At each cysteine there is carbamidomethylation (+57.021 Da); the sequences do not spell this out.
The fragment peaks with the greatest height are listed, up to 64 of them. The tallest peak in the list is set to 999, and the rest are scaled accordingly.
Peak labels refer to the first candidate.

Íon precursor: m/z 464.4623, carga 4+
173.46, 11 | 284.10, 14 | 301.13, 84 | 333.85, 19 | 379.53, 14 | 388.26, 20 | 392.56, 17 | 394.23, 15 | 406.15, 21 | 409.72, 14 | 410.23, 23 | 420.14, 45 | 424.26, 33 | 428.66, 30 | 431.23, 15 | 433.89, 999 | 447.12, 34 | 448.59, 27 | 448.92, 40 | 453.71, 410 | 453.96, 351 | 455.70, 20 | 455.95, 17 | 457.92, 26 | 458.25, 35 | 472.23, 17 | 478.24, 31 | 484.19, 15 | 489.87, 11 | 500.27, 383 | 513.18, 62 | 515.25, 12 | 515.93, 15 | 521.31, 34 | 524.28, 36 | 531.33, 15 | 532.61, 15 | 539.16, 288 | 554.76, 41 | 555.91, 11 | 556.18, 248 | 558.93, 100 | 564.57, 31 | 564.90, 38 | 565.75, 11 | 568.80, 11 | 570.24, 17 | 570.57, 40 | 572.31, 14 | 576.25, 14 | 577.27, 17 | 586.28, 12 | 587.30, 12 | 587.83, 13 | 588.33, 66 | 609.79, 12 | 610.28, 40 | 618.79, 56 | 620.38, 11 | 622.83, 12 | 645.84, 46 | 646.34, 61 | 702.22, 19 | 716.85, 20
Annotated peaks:
- y3, 388.26
- y6^2, 394.23
- y8^2, 500.27
- y8^3, 333.85
- y9^2, 568.80
- y9^3, 379.53
- y10^3, 433.89
- y11^3, 472.23
- y12^3, 515.25
- y13^3, 558.93
- b4, 556.18
- b6^2, 428.66
- b11^3, 489.87
- b13^3, 570.24
- int YH, 301.13
Sequence: (carb)-HMEDYHPDRQDIQK
Confidence: 85%
Lower-ranked matches: anything else [15%]
Modifications: carbamylation on the N-terminus | Molecular formula: C77H115N25O27S | Intensity explained: 47% | Backbone bonds with an ion: 9 of 13 | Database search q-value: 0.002 | Precursor neutral mass: 1853.820 Da

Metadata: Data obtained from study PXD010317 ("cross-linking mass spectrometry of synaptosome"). This one is from Mus musculus. Experimental condition: run type: fraction series; strain: C57BL/6; material: cerebellum; extract: synaptosome fraction; treatment: DSSO cross-linking; fraction: SCX fraction 19. The protease used was trypsin. The instrument in this experiment was LTQ Orbitrap Elite; ions were fragmented by CID.